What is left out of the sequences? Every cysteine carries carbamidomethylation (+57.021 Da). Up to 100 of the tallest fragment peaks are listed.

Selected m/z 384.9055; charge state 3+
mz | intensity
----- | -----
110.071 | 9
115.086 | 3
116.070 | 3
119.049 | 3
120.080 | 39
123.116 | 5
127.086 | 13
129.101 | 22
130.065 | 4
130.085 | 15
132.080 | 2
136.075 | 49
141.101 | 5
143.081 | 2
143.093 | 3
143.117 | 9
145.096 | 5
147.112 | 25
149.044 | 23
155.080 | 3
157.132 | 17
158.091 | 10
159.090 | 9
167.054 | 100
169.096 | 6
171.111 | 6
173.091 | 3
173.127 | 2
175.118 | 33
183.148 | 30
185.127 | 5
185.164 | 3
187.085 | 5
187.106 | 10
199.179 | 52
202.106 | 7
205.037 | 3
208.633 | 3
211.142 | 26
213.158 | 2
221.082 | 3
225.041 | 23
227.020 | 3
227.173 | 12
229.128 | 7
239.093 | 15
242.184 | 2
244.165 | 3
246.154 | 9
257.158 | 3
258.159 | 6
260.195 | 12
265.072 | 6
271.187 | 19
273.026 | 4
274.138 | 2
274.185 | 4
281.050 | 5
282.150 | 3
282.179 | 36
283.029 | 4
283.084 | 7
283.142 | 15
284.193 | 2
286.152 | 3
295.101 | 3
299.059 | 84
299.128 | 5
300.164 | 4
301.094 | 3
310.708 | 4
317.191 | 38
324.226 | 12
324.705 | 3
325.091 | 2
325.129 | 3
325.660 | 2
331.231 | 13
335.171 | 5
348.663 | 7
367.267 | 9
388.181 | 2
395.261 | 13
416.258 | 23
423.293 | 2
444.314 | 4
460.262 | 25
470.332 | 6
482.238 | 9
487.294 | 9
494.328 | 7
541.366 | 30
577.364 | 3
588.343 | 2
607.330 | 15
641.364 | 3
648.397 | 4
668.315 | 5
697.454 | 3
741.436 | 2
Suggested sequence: APILVATAVAAR
Estimated confidence: strong
Lower-ranked matches: none
Modifications: none
Monoisotopic mass: 1151.7026 Da
Share of listed intensity explained: 19%
From protein: RNA helicase (DASC09_000610, A0AAV5QD93)
Fragment annotation: 317.191 y_3, 282.179 b_3, 175.118 y_1, 416.258 y_4, 395.261 b_4, 158.091 y_1-NH3, 487.294 y_5, 367.267 a_4, 246.154 y_2, 229.128 y_2-NH3, 494.328 b_5, 169.096 b_2, 141.101 a_2, 648.397 b_7-H2O, 300.164 y_3-NH3, 641.364 y_7-H2O, 208.633 y_4^2, 588.343 y_6

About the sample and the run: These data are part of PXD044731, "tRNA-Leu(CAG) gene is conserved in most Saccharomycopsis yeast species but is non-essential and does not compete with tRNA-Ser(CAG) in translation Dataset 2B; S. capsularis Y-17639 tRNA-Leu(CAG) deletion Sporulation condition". The biological source of the sample is Saccharomycopsis capsularis. The sample: strain: NRRL Y-17639; genotype: tRNA-Leu(CAG) deletion; material: cells; treatment: sporulation condition; medium: YM agar; time: 24 days at 25 °C. The protease here was trypsin. Spectra from Q Exactive, fragmentation method HCD.